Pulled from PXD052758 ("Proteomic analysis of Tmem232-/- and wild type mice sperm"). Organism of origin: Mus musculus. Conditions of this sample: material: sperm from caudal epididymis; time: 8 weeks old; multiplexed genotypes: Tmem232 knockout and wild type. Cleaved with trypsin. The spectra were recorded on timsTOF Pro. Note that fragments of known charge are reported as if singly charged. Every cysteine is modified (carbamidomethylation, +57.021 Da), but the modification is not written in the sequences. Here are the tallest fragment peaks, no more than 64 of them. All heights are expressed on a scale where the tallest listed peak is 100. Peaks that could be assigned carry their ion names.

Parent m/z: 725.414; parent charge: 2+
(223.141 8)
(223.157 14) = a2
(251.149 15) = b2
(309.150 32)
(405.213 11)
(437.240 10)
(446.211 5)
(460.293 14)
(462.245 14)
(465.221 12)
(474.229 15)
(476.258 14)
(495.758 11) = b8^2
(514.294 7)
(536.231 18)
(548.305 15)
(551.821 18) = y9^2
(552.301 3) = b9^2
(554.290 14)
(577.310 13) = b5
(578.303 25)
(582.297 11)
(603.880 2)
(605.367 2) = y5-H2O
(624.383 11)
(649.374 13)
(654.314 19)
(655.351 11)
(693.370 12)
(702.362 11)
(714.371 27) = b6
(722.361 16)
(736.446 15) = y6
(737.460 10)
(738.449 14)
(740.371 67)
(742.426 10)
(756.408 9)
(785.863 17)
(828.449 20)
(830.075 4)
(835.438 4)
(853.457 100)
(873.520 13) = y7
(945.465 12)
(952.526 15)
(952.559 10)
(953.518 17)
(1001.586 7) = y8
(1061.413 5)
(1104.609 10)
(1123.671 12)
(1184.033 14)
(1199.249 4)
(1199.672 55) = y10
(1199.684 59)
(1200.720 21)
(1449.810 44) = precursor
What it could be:
1. HIPTQHLYIVTK | 99%
PTMs: none
Molecular formula: C68H108N18O17
Matched intensity: 24%
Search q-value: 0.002
From protein: Carboxylesterase 5A (Ces5a, Q6AW46)
Protein's organism: Mus musculus
Precursor neutral mass: 1448.813 Da